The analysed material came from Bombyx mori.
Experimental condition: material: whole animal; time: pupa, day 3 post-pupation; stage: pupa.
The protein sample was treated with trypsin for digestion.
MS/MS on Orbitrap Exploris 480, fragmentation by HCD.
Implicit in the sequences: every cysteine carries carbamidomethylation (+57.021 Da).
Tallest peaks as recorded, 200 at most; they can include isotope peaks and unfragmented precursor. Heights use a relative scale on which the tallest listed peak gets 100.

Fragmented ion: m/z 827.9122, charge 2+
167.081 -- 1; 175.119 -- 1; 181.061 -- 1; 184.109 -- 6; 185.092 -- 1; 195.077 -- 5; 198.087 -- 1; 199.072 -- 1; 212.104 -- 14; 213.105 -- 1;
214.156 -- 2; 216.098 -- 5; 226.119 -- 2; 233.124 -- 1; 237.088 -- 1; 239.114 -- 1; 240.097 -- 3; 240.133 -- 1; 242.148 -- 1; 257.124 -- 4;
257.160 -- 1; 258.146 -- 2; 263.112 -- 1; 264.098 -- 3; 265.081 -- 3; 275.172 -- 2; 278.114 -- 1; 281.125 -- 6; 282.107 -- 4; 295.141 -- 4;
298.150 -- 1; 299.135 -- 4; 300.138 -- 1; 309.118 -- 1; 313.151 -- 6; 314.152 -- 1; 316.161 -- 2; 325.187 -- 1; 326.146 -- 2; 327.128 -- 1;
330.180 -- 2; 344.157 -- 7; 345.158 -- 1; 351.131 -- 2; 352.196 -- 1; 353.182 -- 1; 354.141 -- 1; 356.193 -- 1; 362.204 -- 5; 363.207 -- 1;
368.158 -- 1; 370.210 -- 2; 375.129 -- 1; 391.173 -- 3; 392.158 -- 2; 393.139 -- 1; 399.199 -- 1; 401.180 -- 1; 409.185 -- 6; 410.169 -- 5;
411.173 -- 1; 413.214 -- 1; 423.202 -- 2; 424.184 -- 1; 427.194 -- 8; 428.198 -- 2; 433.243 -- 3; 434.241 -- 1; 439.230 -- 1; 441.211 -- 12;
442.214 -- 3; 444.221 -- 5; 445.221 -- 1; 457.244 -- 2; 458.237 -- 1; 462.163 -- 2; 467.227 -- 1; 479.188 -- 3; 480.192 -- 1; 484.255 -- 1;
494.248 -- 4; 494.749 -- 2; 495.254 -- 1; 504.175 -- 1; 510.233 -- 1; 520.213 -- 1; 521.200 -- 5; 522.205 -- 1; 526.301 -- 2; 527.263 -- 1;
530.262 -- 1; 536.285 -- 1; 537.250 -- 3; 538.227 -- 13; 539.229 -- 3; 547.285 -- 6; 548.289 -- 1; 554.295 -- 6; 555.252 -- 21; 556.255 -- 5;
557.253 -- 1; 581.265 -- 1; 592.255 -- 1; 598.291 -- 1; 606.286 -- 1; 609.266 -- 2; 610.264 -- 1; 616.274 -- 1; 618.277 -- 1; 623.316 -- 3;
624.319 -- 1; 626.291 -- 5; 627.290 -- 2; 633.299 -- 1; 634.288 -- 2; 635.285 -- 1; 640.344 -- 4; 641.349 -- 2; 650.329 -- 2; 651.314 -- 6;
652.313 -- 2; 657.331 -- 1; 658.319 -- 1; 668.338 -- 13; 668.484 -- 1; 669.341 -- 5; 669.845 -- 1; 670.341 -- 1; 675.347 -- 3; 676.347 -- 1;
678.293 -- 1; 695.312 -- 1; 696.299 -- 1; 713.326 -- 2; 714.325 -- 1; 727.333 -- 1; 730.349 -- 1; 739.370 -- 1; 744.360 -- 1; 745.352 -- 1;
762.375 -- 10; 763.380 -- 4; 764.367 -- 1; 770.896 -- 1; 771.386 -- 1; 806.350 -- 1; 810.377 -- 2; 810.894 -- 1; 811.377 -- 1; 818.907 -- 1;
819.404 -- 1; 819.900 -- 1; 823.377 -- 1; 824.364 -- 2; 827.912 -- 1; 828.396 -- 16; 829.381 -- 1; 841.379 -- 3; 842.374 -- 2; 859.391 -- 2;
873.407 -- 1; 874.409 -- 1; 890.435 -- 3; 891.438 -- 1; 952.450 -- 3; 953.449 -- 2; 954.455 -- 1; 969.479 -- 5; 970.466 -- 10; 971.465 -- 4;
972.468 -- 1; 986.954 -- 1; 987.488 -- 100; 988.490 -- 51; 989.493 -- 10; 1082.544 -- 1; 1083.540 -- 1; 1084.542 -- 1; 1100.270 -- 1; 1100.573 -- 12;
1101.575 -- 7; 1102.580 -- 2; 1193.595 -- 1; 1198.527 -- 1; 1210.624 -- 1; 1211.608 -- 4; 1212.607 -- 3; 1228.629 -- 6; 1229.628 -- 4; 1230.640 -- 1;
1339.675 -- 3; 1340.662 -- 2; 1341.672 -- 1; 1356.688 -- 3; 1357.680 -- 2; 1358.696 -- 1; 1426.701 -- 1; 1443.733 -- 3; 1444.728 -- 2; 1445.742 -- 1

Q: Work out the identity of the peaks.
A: 275.172 y2 +QK, 362.204 y3 +S, 433.243 y4 +A, 547.285 y5 +N, 675.347 y6 +Q, 762.375 y7 +S, 890.435 y8 +Q, 987.488 y9 +P, 494.248 y9 2+, 1100.573 y10 +I, 1228.629 y11 +Q, 1356.688 y12 +Q, 1443.733 y13 +S, 770.896 y14 2+ +P, 212.104 b2 +NP, 299.135 b3 +S, 427.194 b4 +Q, 555.252 b5 +Q, 668.338 b6 +I, 257.160 y2-H2O, 258.146 y2-NH3, 530.262 y5-NH3, 657.331 y6-H2O, 658.319 y6-NH3, 744.360 y7-H2O, 745.352 y7-NH3, 873.407 y8-NH3, 969.479 y9-H2O, 970.466 y9-NH3, 1083.540 y10-NH3, 1210.624 y11-H2O, 1211.608 y11-NH3, 1339.675 y12-NH3, 1426.701 y13-NH3, 195.077 b2-NH3, 281.125 b3-H2O, 282.107 b3-NH3, 409.185 b4-H2O, 410.169 b4-NH3, 538.227 b5-NH3, 650.329 b6-H2O, 651.314 b6-NH3, 184.109 a2, 399.199 a4, 640.344 a6, 818.907 p-H2O 2+, 827.912 p 2+, 167.081 PS-H2O internal, 185.092 PS internal, 198.087 SQ-H2O internal, 214.156 QI-CO internal, 216.098 SQ internal, 226.119 PQ internal, 242.148 QI internal, 257.124 QQ internal, 295.141 PSQ-H2O internal, 313.151 PSQ internal, 326.146 SQQ-H2O internal, 344.157 SQQ internal, 370.210 QQI internal, 401.180 SQNA internal, 441.211 PSQQ internal, 457.244 SQQI internal, 554.295 PSQQI internal, 626.291 PQSQNA internal, 213.105 b2 isotope, 300.138 b3 isotope, 314.152 PSQ internal isotope, 345.158 SQQ internal isotope, 363.207 y3 isotope, 411.173 b4-NH3 isotope, 428.198 b4 isotope, 442.214 PSQQ internal isotope, 494.749 y9 2+ isotope, 495.254 y9 2+ 2nd isotope, 539.229 b5-NH3 isotope, 548.289 y5 isotope, 556.255 b5 isotope, 557.253 b5 2nd isotope, 627.290 PQSQNA internal isotope, 641.349 a6 isotope, 652.313 b6-NH3 isotope, 669.341 b6 isotope, 670.341 b6 2nd isotope, 676.347 y6 isotope, 763.380 y7 isotope, 819.404 p-H2O 2+ isotope, 819.900 p-H2O 2+ 2nd isotope, 874.409 y8-NH3 isotope, 891.438 y8 isotope, 971.465 y9-NH3 isotope, 972.468 y9-NH3 2nd isotope, 988.490 y9 isotope, 989.493 y9 2nd isotope, 1084.542 y10-NH3 isotope, 1101.575 y10 isotope, 1102.580 y10 2nd isotope, 1212.607 y11-NH3 isotope, 1229.628 y11 isotope, 1230.640 y11 2nd isotope, 1357.680 y12 isotope, 1444.728 y13 isotope, 1445.742 y13 2nd isotope

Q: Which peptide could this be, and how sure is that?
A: NPSQQIPQSQNASQK (almost certain)

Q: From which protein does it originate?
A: Sequestosome-1 (SQSTM1, A0A2Z6E9I4), residues 308 to 322.

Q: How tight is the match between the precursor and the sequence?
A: m/z (calc) = 827.9108; error = +1.7 ppm.

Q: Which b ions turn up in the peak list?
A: b2, b3, b4, b5 and b6.

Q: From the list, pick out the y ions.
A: y2, y3, y4, y5, y6, y7, y8, y9, y10, y11, y12, y13 and y14.